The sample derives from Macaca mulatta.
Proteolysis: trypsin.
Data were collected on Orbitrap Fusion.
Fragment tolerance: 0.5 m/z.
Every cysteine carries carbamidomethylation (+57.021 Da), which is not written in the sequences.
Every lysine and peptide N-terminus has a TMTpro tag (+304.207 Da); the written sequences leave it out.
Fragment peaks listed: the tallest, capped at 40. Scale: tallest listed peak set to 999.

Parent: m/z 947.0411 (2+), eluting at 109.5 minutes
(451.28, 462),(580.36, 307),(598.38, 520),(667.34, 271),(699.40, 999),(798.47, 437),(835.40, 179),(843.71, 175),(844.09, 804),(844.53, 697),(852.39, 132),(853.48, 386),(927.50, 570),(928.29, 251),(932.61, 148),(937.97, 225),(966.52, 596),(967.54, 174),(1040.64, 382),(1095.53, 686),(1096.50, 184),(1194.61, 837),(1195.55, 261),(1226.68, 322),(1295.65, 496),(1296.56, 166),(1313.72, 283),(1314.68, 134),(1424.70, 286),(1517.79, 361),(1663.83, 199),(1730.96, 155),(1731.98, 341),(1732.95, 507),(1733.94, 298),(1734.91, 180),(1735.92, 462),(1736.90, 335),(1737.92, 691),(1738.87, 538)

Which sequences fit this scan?
1. AGFSWIEVTFK (0.99)

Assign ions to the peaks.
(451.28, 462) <y1>,(580.36, 307) <b3>,(598.38, 520) <y2>,(667.34, 271) <b4>,(699.40, 999) <y3>,(798.47, 437) <y4>,(835.40, 179) <b5-H2O>,(843.71, 175) <none>,(844.09, 804) <none>,(844.53, 697) <none>,(852.39, 132) <none>,(853.48, 386) <b5>,(927.50, 570) <y5>,(928.29, 251) <none>,(932.61, 148) <none>,(937.97, 225) <precursor-H2O++>,(966.52, 596) <b6>,(967.54, 174) <b6 isotope>,(1040.64, 382) <y6>,(1095.53, 686) <b7>,(1096.50, 184) <b7 isotope>,(1194.61, 837) <b8>,(1195.55, 261) <b8 isotope>,(1226.68, 322) <y7>,(1295.65, 496) <b9>,(1296.56, 166) <b9 isotope>,(1313.72, 283) <y8>,(1314.68, 134) <y8 isotope>,(1424.70, 286) <b10-H2O>,(1517.79, 361) <y10>,(1663.83, 199) <none>,(1730.96, 155) <none>,(1731.98, 341) <none>,(1732.95, 507) <none>,(1733.94, 298) <none>,(1734.91, 180) <none>,(1735.92, 462) <none>,(1736.90, 335) <none>,(1737.92, 691) <none>,(1738.87, 538) <none>

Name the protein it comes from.
Inter-alpha-trypsin inhibitor heavy chain 4 (ITIH4, F7GAG4), residues 789 to 799; number of other genes with the same peptide: 1.

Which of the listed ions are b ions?
b3, b4, b5, b6, b7, b8 and b9.